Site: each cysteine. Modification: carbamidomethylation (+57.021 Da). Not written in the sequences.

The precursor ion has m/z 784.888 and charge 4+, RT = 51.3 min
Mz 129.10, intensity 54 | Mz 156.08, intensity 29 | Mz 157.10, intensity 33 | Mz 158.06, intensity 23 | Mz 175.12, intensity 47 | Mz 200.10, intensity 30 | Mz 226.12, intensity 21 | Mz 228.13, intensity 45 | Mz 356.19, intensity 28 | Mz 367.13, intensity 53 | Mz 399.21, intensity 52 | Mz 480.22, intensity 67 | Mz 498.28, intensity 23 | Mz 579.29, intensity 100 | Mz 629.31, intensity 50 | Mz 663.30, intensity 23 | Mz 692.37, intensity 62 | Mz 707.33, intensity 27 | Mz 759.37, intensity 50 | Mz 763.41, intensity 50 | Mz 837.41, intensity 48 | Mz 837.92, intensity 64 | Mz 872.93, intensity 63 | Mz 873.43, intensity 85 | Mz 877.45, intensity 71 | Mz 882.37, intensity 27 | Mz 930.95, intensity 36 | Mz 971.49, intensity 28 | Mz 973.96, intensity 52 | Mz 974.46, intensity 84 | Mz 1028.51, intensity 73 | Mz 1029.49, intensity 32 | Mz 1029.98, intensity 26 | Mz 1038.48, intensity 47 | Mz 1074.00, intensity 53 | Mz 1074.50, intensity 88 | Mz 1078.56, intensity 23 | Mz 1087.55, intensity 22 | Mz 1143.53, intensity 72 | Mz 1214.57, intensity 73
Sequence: [Carbamyl]-GHELVLANIAESDAGVYTCHAANLAGQRR (0.90)
Modified residues: carbamylation on the N-terminus; Theoretical neutral mass: 3135.5268 Da; Share of listed intensity explained: 69%; Backbone bonds with an ion: 13 of 28; Source protein: Inactive tyrosine-protein kinase 7 (PTK7, Q13308); Location: 373-401; Stretches of unproven order: G1-E3, S12-D13, G15-V16, Y17-R28
Fragment matches:
175.12,y1
759.37,y13 2+
837.41,y15 2+
872.93,y16 2+
973.96,y18 2+
1038.48,y19 2+
1074.00,y20 2+
367.13,b3
480.22,b4
579.29,b5
692.37,b6
763.41,b7
877.45,b8
1029.98,y19-NH3 2+
1214.57,y23-NH3 2+
129.10,int GV-CO
157.10,int GV
228.13,int NI
356.19,int NLAG
837.92,y15 2+ 13C
873.43,y16 2+ 13C
974.46,y18 2+ 13C
1074.50,y20 2+ 13C

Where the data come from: The analysed material came from Homo sapiens. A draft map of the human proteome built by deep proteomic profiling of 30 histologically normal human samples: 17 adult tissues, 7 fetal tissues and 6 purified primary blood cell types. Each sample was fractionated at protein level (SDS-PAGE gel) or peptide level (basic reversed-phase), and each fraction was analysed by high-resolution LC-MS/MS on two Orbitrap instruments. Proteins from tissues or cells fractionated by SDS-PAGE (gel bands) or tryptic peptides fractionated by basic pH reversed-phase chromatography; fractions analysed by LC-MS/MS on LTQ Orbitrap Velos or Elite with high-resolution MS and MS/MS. Recorded for this sample: clinical group: histologically normal; time: fetal; material: testis; extract: basic reversed-phase peptide fractionation; method: basic reversed-phase fractionation, LTQ Orbitrap Elite; fraction: 28. enzyme=trypsin. Fragmentation was carried out by HCD.